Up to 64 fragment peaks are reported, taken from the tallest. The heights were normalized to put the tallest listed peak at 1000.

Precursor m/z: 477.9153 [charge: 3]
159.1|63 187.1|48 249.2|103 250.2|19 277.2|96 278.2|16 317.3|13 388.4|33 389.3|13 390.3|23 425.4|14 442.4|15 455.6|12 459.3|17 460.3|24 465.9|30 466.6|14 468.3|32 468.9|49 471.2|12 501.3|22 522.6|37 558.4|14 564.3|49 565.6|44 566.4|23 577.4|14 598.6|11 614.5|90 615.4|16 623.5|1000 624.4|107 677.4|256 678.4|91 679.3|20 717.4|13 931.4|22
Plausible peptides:
1. SVDSPKDSDIAVAK (very strong, 99%)
Elemental formula: C60H102N16O24
Theoretical neutral mass: 1430.7253 Da
Precursor mass error: -0.8 ppm
Intensity explained: 52%
Bonds covered: 4 of 13
Protein: Transmembrane protein 69 (A0A8W8IYP0)
Organism: Magallana gigas
Peak identities:
159.1|63(?) 187.1|48(b2) 249.2|103(?) 250.2|19(?) 277.2|96(?) 278.2|16(?) 317.3|13(?) 388.4|33(y4) 389.3|13(?) 390.3|23(?) 425.4|14(?) 442.4|15(?) 455.6|12(?) 459.3|17(?) 460.3|24(?) 465.9|30(?) 466.6|14(?) 468.3|32(b5-H2O) 468.9|49(?) 471.2|12(?) 501.3|22(y5) 522.6|37(y10++) 558.4|14(?) 564.3|49(?) 565.6|44(?) 566.4|23(?) 577.4|14(?) 598.6|11(?) 614.5|90(y12-H2O++ or b6) 615.4|16(?) 623.5|1000(y12++) 624.4|107(?) 677.4|256(?) 678.4|91(?) 679.3|20(?) 717.4|13(?) 931.4|22(b9)

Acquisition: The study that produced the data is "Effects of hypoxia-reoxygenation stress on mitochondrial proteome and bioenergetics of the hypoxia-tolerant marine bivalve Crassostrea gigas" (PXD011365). The sample material stems from Magallana gigas. Protease used: trypsin. Fragmentation method: CID. Fragment m/z values are accurate only to about 0.5.